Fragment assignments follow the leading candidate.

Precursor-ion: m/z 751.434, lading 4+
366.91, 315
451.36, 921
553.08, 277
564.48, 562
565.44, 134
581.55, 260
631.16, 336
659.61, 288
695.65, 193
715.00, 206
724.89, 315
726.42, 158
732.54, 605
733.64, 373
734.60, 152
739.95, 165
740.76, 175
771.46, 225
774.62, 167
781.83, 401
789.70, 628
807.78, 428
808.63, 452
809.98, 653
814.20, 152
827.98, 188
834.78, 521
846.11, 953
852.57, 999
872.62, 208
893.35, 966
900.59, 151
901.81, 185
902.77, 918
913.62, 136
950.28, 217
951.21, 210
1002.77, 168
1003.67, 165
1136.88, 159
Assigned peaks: 451.36 -> y_1 +K(tmtpro); 564.48 -> y_2 +I; 732.54 -> y_4 +PA; 366.91 -> y_4^2; 807.78 -> y_13^2; 950.28 -> y_16^2 +GVE; 553.08 -> b_7^2; 581.55 -> b_8^2 +G; 695.65 -> b_10^2 +VE; 1002.77 -> b_16^2; 565.44 -> y_2 M+1; 733.64 -> y_4 M+1
ID: (tmtpro)-IVSWSQVGVEPSIM(ox)GIGPIPAIK(tmtpro)
Probability: 90%
Also possible: -
PTMs: a TMTpro tag on the N-terminus, oxidation on M14 and a TMTpro tag on K23
Chemical formula: C126[13C]14H230N28[15N]4O37S
Monoisotopic mass: 3001.7171 Da
Backbone bonds with an ion: 7 of 22

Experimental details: The sample analysed here came from Homo sapiens. Proteins were proteolysed with trypsin. Spectra were acquired by CID fragmentation; the instrument was Orbitrap Fusion Lumos. Fragments were measured at unit resolution, so match them within 0.5 m/z.